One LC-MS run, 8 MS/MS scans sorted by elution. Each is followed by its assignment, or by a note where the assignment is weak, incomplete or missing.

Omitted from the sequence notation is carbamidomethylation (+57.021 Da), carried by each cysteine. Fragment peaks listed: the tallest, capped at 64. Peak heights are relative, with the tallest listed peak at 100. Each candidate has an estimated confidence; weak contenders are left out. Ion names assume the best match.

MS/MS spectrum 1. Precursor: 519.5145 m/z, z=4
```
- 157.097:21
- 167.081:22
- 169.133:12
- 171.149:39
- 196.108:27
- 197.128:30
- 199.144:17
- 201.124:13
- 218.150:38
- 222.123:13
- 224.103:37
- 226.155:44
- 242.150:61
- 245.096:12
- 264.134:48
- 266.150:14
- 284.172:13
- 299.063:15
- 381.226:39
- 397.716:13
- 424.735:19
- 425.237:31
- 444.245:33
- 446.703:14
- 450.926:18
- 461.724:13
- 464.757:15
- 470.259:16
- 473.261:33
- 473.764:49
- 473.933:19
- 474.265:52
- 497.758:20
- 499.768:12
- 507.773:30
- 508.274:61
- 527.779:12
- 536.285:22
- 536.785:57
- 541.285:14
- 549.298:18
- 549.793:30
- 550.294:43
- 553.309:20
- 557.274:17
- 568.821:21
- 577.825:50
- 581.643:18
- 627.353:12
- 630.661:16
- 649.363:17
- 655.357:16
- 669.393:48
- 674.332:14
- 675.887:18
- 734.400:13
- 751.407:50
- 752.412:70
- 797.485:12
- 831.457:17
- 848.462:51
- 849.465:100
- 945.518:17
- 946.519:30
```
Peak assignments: no assignments
Plausible peptides: no confident match

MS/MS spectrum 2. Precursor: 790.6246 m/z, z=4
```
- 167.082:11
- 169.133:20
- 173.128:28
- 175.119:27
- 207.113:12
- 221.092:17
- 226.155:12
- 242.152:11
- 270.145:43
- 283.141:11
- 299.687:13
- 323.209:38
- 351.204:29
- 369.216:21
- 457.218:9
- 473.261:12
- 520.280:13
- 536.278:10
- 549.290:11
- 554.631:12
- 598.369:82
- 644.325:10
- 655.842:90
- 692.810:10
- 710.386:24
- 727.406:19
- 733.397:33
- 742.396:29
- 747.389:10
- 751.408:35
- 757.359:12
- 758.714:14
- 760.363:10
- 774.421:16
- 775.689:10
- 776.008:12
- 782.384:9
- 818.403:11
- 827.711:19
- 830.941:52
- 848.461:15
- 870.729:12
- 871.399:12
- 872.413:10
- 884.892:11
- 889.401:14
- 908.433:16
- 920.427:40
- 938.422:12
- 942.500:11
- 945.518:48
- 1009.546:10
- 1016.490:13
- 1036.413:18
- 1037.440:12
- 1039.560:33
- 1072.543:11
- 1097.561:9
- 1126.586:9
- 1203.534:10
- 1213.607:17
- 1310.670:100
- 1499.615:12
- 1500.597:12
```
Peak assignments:
175.119  y1
221.092  b2
242.152  y4-H2O(2+)
270.145  int PAT
299.687  y5(2+)
351.204  int PGPV
520.280  y9(2+)
598.369  y5
655.842  y12(2+)
710.386  y6-NH3
727.406  y6
830.941  y16(2+)
920.427  b10-H3PO4
942.500  y8
1039.560  y9
1126.586  y10
1213.607  y11
1310.670  y12
1499.615  b15
Plausible peptides:
  YGGSVGSRSS[Phospho]PPATDPGPVPSSPSQEPPTKR | toss-up, 40%
  YGGS[Phospho]VGSRSSPPATDPGPVPSSPSQEPPTKR | long shot, 15%
  YGGSVGSRSSPPAT[Phospho]DPGPVPSSPSQEPPTKR | long shot, 10%
  YGGSVGSRS[Phospho]SPPATDPGPVPSSPSQEPPTKR | long shot, 10%

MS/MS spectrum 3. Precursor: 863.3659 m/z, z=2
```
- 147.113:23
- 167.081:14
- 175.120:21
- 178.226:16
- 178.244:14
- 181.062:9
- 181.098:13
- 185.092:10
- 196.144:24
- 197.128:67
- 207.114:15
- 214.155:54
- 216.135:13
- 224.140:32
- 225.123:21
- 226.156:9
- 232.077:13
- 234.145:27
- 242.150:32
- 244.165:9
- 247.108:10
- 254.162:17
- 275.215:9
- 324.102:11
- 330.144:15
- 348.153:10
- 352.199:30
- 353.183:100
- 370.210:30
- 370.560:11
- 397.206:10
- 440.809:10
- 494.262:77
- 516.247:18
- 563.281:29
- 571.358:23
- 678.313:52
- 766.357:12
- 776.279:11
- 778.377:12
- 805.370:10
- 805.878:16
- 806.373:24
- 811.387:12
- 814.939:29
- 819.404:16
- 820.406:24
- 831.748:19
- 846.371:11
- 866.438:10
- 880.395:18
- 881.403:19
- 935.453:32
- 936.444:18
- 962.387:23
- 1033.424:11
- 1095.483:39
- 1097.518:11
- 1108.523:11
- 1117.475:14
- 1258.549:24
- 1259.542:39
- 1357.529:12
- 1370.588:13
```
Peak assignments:
147.113  y1
214.155  a2
216.135  y2-H2O
224.140  b2-H2O
225.123  b2-NH3
232.077  int CA
234.145  y2
242.150  b2
324.102  int YC
330.144  int PYS-H2O
348.153  int PYS
352.199  b3-H2O
353.183  b3-NH3
370.210  b3
397.206  y3
494.262  y4
516.247  b4-NH3
563.281  y5-H3PO4
678.313  y6-H3PO4
776.279  y6
935.453  y9-H3PO4
962.387  y8
1033.424  y9
1095.483  y10-H3PO4
1258.549  y11-H3PO4
Plausible peptides:
  QLQYCASVDS[Phospho]PYSK | near certain, 99%
PTMs: phosphorylation on S10 | Calculated mass: 1724.7117 Da | Mass error: +3.2 ppm | Share of listed intensity explained: 53% | Protein match: Catenin delta-2 (Ctnnd2, O35927) | Species: Mus musculus

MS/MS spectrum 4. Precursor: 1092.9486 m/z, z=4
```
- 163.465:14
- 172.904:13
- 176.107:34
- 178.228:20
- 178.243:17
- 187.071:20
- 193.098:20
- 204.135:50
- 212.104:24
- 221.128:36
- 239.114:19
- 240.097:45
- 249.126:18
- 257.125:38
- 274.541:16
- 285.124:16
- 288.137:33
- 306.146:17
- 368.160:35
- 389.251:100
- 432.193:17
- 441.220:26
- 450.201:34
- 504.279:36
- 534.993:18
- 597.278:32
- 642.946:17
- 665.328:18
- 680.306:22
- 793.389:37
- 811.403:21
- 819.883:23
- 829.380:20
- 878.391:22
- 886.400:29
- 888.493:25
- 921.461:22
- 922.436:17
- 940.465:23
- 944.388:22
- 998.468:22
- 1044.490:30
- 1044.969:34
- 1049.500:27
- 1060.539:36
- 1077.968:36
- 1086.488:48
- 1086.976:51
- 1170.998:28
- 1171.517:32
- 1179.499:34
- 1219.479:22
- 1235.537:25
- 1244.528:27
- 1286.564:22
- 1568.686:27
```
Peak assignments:
204.135  y2
221.128  a2
249.126  b2
288.137  b3-H2O
306.146  b3
389.251  y4
450.201  int TGYQ
504.279  y5
680.306  b6-H2O
793.389  b7-H2O
811.403  b7
888.493  y8
921.461  b8-H2O
922.436  b8-NH3
944.388  y17(2+)
1049.500  b9-H2O
1060.539  y10
Plausible peptides:
  FTGYQTIQQQS[Phospho]SSETEGEGGNTADAS[Phospho]SEEEGDRVEDGKGK | long shot, 10%
  FTGYQTIQQQSS[Phospho]SETEGEGGNTADAS[Phospho]SEEEGDRVEDGKGK | long shot, 10%
  FTGYQTIQQQS[Phospho]SSETEGEGGNTADASS[Phospho]EEEGDRVEDGKGK | long shot, 10%
  FTGYQTIQQQSSS[Phospho]ETEGEGGNTADAS[Phospho]SEEEGDRVEDGKGK | long shot, 10%

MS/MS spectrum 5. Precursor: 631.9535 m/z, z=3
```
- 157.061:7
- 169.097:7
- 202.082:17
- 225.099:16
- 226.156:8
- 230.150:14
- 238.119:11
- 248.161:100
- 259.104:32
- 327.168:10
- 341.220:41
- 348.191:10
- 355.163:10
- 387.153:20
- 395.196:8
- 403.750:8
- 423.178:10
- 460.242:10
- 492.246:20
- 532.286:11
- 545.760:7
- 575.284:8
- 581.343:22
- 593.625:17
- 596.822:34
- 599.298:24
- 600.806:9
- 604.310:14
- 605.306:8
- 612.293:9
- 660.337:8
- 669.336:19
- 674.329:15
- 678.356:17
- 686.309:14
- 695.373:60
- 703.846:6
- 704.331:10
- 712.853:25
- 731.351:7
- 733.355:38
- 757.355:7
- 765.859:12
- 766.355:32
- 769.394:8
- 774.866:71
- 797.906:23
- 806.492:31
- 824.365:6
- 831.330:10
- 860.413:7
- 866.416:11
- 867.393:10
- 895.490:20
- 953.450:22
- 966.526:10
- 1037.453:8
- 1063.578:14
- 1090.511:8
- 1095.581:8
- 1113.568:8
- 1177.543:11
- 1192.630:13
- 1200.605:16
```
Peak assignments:
202.082  b2
230.150  y2-H2O
248.161  y2
259.104  b3
355.163  b4-NH3
460.242  y4
599.298  precursor-H3PO4(3+)
600.806  y10-H3PO4(2+)
612.293  b11-H3PO4(2+)
669.336  y11-H3PO4(2+)
712.853  y12-H3PO4(2+)
769.394  y13-H3PO4(2+)
774.866  b14-H3PO4(2+)
797.906  y14-H3PO4(2+)
1113.568  y9-H3PO4
1200.605  y10-H3PO4
Plausible peptides:
  SNGLSHSWS[Phospho]ERIPDTK | likely, 80%
  SNGLSHS[Phospho]WSERIPDTK | long shot, 15%
Protein match: Disintegrin and metalloproteinase domain-containing protein 22 (Adam22, Q9R1V6) | Species: Mus musculus

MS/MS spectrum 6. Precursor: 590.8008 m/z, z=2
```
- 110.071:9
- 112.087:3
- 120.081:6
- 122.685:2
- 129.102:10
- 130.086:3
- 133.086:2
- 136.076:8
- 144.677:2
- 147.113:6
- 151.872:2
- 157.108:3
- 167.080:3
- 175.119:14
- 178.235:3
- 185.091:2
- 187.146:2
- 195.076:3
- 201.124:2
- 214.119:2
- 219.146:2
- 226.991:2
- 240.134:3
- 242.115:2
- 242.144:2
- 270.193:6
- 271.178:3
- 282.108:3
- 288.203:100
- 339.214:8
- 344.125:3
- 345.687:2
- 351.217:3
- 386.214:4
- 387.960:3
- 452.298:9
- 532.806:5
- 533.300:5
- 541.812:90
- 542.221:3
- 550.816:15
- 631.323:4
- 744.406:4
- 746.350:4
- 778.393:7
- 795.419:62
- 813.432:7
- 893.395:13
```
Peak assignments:
112.087  Imm-R-NH3
157.108  y1-H2O
175.119  y1
270.193  b2
271.178  y2-NH3
288.203  y2
339.214  b3-H3PO4
344.125  int PMD
452.298  b4-H3PO4
541.812  precursor-H3PO4(2+)
631.323  y5
744.406  y6
795.419  b7-H3PO4
813.432  y7-H3PO4
893.395  b7
Plausible peptides:
  RLS[Phospho]LPMDIR | very likely, 90%
PTMs: phosphorylation on S3 | Calculated mass: 1179.5835 Da | Mass error: +3.0 ppm | Share of listed intensity explained: 71% | Protein match: Cyclin-dependent kinase 18 (Cdk18, Q04899) | Species: Mus musculus

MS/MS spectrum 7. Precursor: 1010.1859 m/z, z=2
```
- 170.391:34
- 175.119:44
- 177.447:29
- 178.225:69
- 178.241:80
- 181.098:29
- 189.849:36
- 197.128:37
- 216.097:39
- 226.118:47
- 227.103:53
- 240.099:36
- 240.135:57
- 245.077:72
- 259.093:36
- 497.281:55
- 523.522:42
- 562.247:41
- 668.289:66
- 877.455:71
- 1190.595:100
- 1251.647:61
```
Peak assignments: no assignments
Plausible peptides: no confident match

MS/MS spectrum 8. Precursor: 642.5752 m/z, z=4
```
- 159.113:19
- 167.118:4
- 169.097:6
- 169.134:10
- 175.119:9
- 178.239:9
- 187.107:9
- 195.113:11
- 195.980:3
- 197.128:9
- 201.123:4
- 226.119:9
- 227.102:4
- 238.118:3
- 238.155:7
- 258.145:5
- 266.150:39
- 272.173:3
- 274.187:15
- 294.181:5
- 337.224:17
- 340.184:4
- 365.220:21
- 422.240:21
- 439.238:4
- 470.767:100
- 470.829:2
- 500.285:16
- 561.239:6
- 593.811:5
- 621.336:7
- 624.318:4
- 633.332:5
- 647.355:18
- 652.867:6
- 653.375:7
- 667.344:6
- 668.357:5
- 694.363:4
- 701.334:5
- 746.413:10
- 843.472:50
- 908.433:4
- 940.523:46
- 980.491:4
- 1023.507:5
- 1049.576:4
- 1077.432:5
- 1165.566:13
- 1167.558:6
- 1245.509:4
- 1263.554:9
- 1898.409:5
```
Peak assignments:
159.113  a2
167.118  int PP-CO
169.097  b2-H2O
169.134  int VP-CO
175.119  y1
187.107  b2
195.113  int PP
197.128  int VP
226.119  int PQ
227.102  int PE
258.145  b3
266.150  int APP
274.187  y2
294.181  int VPP
365.220  int PPAV
422.240  y7(2+)
470.767  y8(2+)
500.285  y4
647.355  y5
652.867  y12(2+)
653.375  y12(2+)+i
667.344  int PPVFPE
746.413  y6
843.472  y7
940.523  y8
1023.507  b11-H3PO4
1165.566  b13-H3PO4
1263.554  b13
Plausible peptides:
  SVATGPMT[Phospho]PQAAAPPAVPPVFPEVR | likely, 65%
  SVAT[Phospho]GPMTPQAAAPPAVPPVFPEVR | long shot, 20%
Protein match: G protein-regulated inducer of neurite outgrowth 1 (Gprin1, Q3UNH4) | Species: Mus musculus

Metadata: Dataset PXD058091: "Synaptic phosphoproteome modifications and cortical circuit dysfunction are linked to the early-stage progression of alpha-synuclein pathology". The sample analysed here came from Mus musculus. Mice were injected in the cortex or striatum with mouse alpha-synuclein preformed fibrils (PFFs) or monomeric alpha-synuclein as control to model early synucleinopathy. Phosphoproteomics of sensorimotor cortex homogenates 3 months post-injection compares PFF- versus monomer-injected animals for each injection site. Sample details: strain: C57; material: sensorimotor cortex homogenate; treatment: monomeric alpha-synuclein (control); time: 3 months post-injection; extract: phosphopeptide enrichment (PolyMAC). The proteins underwent trypsin digestion. The instrument in this experiment was Orbitrap Fusion Lumos; ions were fragmented by HCD.